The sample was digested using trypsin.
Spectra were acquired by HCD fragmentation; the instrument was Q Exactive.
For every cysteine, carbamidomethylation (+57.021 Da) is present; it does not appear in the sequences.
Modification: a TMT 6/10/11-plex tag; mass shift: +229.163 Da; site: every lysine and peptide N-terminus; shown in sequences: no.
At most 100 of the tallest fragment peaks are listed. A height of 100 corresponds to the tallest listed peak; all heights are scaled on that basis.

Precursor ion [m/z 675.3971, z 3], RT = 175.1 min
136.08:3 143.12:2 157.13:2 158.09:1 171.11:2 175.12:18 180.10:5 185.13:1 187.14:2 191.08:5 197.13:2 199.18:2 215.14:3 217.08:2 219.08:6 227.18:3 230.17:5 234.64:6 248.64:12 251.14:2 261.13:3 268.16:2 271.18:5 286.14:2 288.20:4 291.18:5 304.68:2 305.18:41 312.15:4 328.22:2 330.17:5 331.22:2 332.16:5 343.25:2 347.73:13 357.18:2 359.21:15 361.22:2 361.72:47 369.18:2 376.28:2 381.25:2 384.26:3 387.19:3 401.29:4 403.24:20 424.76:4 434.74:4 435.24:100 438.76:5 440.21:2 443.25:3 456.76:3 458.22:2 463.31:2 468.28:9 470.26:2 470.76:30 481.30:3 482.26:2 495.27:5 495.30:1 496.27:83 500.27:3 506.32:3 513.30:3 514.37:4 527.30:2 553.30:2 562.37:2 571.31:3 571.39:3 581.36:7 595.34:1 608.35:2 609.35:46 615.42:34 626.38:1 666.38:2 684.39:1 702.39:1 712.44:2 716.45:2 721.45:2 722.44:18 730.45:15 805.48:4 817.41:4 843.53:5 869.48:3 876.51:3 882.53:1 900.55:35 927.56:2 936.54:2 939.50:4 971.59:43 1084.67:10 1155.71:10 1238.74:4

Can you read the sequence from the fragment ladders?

Taking the precursor at m/z 675.3971 with its charge of 3+, we get a neutral mass of 2023.169 Da.

Here is the y series, read from the C-terminus and starting from water plus a proton (19.018):
y1 175.12: +156.10 = R
y2 288.20: +113.08 = L/I
y3 401.29: +113.09 = L/I
y4 514.37: +113.08 = L/I
y5 615.42: +101.05 = T
y6 730.45: +115.03 = D
y7 843.53: +113.08 = L/I
y8 900.55: +57.02 = G
y9 971.59: +71.04 = A
y10 1084.67: +113.08 = L/I
y11 1155.71: +71.04 = A
From the end of the y ladder to the whole peptide (MH+): 868.47 = a stretch that the mass alone does not identify

For the b series, read from the N-terminus and start from a proton (1.007):
b1 359.21: +358.20 = E with the terminal +229.16
b2 496.27: +137.06 = H
b3 609.35: +113.08 = L/I
b4 722.44: +113.09 = L/I
b5 869.48: +147.04 = M(+15.99)

Sequence matched: EHLLM(+15.99)ALAGIDTLLIR (theoretical mass 2023.170 Da). The ladders do not distinguish L from I.

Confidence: very high
What each peak is:
175.12: y1
288.20: y2
401.29: y3
514.37: y4
615.42: y5
730.45: y6
843.53: y7
900.55: y8
971.59: y9
1084.67: y10
1155.71: y11
359.21: b1
496.27: b2
248.64: b2++
609.35: b3
305.18: b3++
722.44: b4
361.72: b4++
869.48: b5
435.24: b5++
470.76: b6++
527.30: b7++
158.09: y1-NH3
271.18: y2-NH3
384.26: y3-NH3
712.44: y6-H2O
882.53: y8-H2O
1238.74: y12-CH4SO
805.48: b5-CH4SO
876.51: b6-CH4SO
331.22: a1
468.28: a2
581.36: a3
143.12: GI-CO internal
157.13: AL-CO internal
171.11: GI internal
185.13: AL internal
187.14: TL-CO internal
191.08: M(+15.99)A-CO internal
197.13: TL-H2O internal
199.18: LL-CO internal
215.14: TL internal
217.08: DT internal
219.08: M(+15.99)A internal
227.18: LL internal
261.13: LM(+15.99) internal
286.14: GID internal
312.15: IDT-H2O internal
328.22: TLL internal
330.17: IDT internal
332.16: LM(+15.99)A internal
357.18: AGID internal
387.19: GIDT internal
443.25: IDTL internal
230.17: intact tag